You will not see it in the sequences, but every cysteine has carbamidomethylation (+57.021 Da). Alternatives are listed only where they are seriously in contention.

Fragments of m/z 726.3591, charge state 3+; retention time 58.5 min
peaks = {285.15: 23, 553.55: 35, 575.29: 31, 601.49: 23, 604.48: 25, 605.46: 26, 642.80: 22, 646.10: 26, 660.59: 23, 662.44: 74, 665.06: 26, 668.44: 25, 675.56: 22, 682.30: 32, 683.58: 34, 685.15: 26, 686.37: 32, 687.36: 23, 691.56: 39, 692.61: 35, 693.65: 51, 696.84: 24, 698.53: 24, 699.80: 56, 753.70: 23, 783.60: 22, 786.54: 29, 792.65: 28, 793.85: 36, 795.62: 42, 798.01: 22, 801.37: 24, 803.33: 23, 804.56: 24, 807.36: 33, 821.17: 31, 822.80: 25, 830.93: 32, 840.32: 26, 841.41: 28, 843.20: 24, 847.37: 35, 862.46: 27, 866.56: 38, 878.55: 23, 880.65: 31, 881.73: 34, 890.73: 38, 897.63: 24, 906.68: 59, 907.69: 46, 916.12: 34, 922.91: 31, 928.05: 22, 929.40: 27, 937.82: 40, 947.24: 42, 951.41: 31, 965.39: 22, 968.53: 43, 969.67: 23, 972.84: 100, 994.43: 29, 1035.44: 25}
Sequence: NGLLSNQLQSSEDEPAFISK (fairly high, 90%)
Molecular formula: C93H149N25O35
Error: -4.3 ppm
Share of listed intensity explained: 29%
Organism: Mus musculus
Order not fixed by the main ion series: N1-L3, N6-L8, D13-E14, A16-F17, S19-K20
Labelled peaks: b3 = 285.15; y11 2+ = 605.46; y6 = 662.44; b15-H2O 2+ = 798.01; b15 2+ = 807.36; b8 = 840.32; y15 2+ = 847.37; y16 2+ = 890.73; y8 = 906.68; b17 2+ = 916.12; y17 2+ = 947.24; b9 = 968.53; b9 iso1 = 969.67; b18 2+ = 972.84; y9 = 1035.44

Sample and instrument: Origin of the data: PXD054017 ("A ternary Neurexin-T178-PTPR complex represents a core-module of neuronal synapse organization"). The study covers Mus musculus and Rattus norvegicus. Conditions of this sample: material: brain membrane fraction; genotype: NRX3 knockout; treatment: affinity purification with anti-NRX3; method: Orbitrap Elite, CID top10. Proteins were digested with trypsin. MS/MS fragmentation: CID. Fragment tolerance: 0.5 m/z.